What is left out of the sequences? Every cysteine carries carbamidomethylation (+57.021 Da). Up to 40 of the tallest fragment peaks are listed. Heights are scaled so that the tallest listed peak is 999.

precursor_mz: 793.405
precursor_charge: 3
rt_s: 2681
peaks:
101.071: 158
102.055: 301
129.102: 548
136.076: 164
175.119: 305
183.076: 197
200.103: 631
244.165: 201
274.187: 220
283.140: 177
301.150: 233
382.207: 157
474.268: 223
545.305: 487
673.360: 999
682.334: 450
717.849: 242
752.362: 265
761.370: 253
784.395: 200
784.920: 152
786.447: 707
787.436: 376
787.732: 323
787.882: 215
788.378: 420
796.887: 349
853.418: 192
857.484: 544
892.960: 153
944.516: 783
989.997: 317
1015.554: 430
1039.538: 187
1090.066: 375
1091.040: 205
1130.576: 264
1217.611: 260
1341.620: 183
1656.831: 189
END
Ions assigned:
  101.071 Q immonium
  102.055 E immonium
  175.119 y_1
  183.076 b_2-NH3
  200.103 b_2
  274.187 y_2
  283.140 b_3-H2O
  301.150 b_3
  382.207 b_4-H2O
  474.268 y_4
  545.305 y_5
  673.360 y_6
  682.334 b_13(2+)
  717.849 b_14(2+)
  752.362 b_15-H2O(2+)
  761.370 b_15(2+)
  786.447 y_7
  787.732 precursor-NH3(3+)
  787.882 b_16-H2O(2+)
  788.378 b_16-NH3(2+)
  796.887 b_16(2+)
  857.484 y_8
  892.960 y_17(2+)
  944.516 y_9
  989.997 y_19(2+)
  1015.554 y_10
  1039.538 y_20(2+)
  1090.066 y_21(2+)
  1130.576 y_11
  1217.611 y_12
  1656.831 y_16
What it could be:
#1 AQTVGHKPVDQSDASAIQAAEVR, probability 99%
Modifications: none; Chemical formula: C99H164N32O36; Calculated monoisotopic mass: 2377.1986 Da; Cleavages seen: 16 of 22; Specificity: one end was not made by the enzyme

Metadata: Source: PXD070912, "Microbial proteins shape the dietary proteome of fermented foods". Protein digestion was performed with trypsin. Which instrument and fragmentation? Orbitrap Exploris 480 and HCD.